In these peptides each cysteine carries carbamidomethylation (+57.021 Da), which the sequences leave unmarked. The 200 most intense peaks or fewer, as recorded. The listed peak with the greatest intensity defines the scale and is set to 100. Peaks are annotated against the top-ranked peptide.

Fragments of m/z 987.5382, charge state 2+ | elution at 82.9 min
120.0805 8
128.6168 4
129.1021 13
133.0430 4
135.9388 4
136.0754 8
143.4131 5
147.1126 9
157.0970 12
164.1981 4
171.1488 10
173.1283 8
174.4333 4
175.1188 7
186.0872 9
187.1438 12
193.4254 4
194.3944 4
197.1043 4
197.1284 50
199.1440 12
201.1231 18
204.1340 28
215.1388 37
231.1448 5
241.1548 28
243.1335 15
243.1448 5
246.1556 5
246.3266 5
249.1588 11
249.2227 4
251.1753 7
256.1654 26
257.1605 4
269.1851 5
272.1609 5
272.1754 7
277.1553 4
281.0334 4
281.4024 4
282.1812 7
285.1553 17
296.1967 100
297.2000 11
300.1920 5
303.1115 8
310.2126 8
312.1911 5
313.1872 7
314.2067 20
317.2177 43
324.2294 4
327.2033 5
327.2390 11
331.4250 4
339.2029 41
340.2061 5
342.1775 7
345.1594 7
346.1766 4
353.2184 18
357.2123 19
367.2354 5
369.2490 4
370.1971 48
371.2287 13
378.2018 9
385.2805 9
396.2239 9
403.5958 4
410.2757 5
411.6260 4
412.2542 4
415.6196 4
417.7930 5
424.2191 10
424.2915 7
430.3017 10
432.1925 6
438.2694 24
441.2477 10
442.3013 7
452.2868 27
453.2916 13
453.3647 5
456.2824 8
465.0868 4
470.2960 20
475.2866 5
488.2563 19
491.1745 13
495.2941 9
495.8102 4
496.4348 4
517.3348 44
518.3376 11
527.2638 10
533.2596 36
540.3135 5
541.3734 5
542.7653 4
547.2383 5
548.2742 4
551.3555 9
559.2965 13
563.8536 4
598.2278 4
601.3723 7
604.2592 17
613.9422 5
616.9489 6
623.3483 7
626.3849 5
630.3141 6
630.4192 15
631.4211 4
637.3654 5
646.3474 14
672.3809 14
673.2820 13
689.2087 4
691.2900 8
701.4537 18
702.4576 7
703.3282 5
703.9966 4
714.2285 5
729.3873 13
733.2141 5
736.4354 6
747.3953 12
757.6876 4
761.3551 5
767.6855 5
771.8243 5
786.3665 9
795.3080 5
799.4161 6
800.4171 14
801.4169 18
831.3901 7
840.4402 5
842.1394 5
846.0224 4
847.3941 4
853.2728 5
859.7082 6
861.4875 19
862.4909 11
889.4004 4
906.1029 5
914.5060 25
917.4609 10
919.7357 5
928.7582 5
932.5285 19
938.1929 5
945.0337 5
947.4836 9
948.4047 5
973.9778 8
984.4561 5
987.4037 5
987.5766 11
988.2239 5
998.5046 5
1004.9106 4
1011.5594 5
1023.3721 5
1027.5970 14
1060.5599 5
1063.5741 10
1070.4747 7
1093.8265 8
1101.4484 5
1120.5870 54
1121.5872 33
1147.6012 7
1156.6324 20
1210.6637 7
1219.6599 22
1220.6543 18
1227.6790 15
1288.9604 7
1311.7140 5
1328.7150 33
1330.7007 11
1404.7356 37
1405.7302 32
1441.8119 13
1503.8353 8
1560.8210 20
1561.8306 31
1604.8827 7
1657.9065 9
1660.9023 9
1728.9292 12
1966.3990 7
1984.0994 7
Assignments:
- y1 +K, 147.1126
- y2 +G, 204.1340
- y3 +L, 317.2177
- y4 +I, 430.3017
- y5 +S, 517.3348
- y6 +I, 630.4192
- y7 +A, 701.4537
- y8 +C, 861.4875
- y9 +A, 932.5285
- y10 +M, 1063.5741
- y11 +G, 1120.5870
- y12 +V, 1219.6599
- y14 +GQ, 1404.7356
- y16 +GV, 1560.8210
- b2 +IT, 215.1388
- b3 +V, 314.2067
- b5 +VG, 470.2960
- b7 +VG, 626.3849
- y1-H2O, 129.1021
- y3-NH3, 300.1920
- y9-H2O, 914.5060
- b2-H2O, 197.1284
- b3-H2O, 296.1967
- b5-H2O, 452.2868
- b6-H2O, 551.3555
- b8-H2O, 736.4354
- a2, 187.1438
- a5, 442.3013
- internal VVG, 256.1654
- internal AIS, 272.1609
- internal VGQ, 285.1553
- internal ACA, 303.1115
- internal VGVG, 313.1872
- internal GVGQ, 342.1775
- internal CAI, 345.1594
- internal TVVG, 357.2123
- internal SILG, 371.2287
- internal CAIS, 432.1925
- immonium C(cam), 133.0430
- b3-H2O isotope, 297.2000
- b5-H2O isotope, 453.2916
- y5 isotope, 518.3376
- y6 isotope, 631.4211
- y7 isotope, 702.4576
- y8 isotope, 862.4909
- y11 isotope, 1121.5872
- y12 isotope, 1220.6543
- y14 isotope, 1405.7302
- y16 isotope, 1561.8306
Candidates:
- ITVVGVGQVGMACAISILGK as its M+1 isotope (strong)
Molecular formula: C86H153N23O25S2
Theoretical neutral mass: 1972.0849 Da
Bonds covered: 18 of 19
Protein: L-lactate dehydrogenase B chain (LDHB, P07195)
Position in protein: 24-43
Taxon: Homo sapiens

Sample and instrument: Sample source (organism): Homo sapiens. The sample: clinical group: histologically normal; time: fetal; material: heart; extract: basic reversed-phase peptide fractionation; method: basic reversed-phase fractionation, LTQ Orbitrap Elite; fraction: 15. The sample was digested using trypsin. Fragmentation by HCD.